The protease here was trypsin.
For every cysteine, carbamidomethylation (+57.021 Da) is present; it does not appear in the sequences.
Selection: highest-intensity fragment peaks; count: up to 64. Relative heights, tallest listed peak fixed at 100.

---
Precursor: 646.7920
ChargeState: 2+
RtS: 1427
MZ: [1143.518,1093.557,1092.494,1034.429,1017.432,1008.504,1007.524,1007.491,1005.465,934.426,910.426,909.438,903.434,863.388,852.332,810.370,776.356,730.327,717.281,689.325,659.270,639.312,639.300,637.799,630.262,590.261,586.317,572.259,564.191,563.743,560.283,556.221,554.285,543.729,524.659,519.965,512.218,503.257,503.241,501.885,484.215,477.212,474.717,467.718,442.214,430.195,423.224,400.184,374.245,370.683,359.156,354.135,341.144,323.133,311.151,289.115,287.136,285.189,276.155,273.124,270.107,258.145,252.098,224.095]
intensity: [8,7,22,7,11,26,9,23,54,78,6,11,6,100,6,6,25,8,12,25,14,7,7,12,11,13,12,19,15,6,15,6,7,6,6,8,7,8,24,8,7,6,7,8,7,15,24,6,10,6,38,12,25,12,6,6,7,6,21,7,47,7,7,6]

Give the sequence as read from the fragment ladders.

Converting the precursor at m/z 646.7920 (2+) to neutral mass gives 1291.569 Da.

Here is the y series, read from the C-terminus and starting from water plus a proton (19.018):
y2 276.155: +257.137 = perhaps E + K, or R + T (order unknown)
y3 423.224: +147.069 = F
y4 560.283: +137.059 = H
y5 689.325: +129.042 = E
y6 776.356: +87.031 = S
y7 863.388: +87.032 = S
y8 934.426: +71.038 = A
y9 1005.465: +71.039 = A
y10 1092.494: +87.029 = S
Step from the final y ion to the whole peptide (MH+): 200.08 = perhaps A + E (order unknown)

The b-ion series, read from the N-terminus, with a start of 1.007 (one proton):
b? 359.156: +358.149 = a gap, not read here
b? 430.195: +71.039 = A
b? 1017.432: +587.237 = a gap, not read here
Step from the final b ion to the whole peptide (MH+ - H2O): 257.13 = perhaps A + W, or E + K, or R + T (order unknown)

These singly charged ions give only part of the sequence: (200.08 Da)SAASSEHF(257.137 Da).

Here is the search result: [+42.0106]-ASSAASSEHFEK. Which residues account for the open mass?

200.08 = [+42.0106]-AS (calculated 200.080)
257.137 = EK (calculated 257.138)
The whole peptide comes to 1291.568 Da, against 1291.569 measured.

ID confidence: 99%
Assignments: {"y2-H2O": 258.145, "b3-H2O": 270.107, "y2": 276.155, "b4-H2O": 341.144, "b4": 359.156, "y3": 423.224, "b5": 430.195, "y8(2+)": 467.718, "y4": 560.283, "y5": 689.325, "y6": 776.356, "y7": 863.388, "y8": 934.426, "y9": 1005.465, "b10": 1017.432, "y10": 1092.494}